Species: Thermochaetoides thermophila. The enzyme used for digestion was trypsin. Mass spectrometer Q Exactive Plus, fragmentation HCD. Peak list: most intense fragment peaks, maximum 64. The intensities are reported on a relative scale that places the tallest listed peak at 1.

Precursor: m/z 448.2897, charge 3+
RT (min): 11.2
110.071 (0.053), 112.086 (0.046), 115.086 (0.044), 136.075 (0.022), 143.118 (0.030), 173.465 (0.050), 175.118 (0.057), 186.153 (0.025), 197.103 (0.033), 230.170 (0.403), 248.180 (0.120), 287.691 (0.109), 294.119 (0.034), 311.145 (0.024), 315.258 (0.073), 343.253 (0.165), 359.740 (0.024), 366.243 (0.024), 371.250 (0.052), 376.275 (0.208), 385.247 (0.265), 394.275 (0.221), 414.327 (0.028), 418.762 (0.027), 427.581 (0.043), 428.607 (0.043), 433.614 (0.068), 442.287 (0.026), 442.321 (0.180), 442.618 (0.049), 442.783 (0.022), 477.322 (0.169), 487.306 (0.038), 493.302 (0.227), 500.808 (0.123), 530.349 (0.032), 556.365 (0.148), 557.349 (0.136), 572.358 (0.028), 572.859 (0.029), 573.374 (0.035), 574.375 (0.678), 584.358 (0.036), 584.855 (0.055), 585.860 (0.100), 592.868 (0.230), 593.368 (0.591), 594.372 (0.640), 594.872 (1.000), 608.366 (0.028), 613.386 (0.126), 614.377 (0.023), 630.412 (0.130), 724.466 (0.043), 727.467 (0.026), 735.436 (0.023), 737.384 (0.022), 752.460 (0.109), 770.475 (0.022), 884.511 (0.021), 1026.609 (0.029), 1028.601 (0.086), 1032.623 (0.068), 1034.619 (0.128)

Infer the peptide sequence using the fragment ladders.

Since the precursor at m/z 448.2897 has charge 3+, its neutral mass is 1341.847 Da.

y ions read from the C-terminal end; the starting point is water plus a proton (19.018):
y1 376.275: +357.257 = K(+229.16)
y2 477.322: +101.047 = T
y3 574.375: +97.053 = P
Between the last y ion and the whole peptide (MH+): 768.48 = an unassigned stretch

b series read N-terminus first; origin at a proton (1.007):
b1 343.253: +342.246 = L/I with the terminal +229.16
b2 442.321: +99.068 = V
b3 556.365: +114.044 = N
b4 613.386: +57.021 = G

Joining the ladders at b 613.386 and y 574.375: 156.10 = R

The spectrum is assigned to (tmt)-LVNGRPTK(tmt), calculated mass 1341.850 Da. Caveat: nothing in these steps tells L from I.

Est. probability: 99%
Fragment assignments: 112.086 immonium R-NH3, 230.170 intact tag, 287.691 y3++, 315.258 a1+, 343.253 b1+, 376.275 y1+, 385.247 b5++, 414.327 a2+, 442.287 prec-H2O+++, 442.321 b2+, 442.618 prec-NH3+++, 477.322 y2+, 500.808 y7++, 556.365 b3+, 557.349 y3-NH3+, 574.375 y3+, 613.386 b4+, 752.460 b5-NH3+, 770.475 y5-NH3+, 884.511 y6-NH3+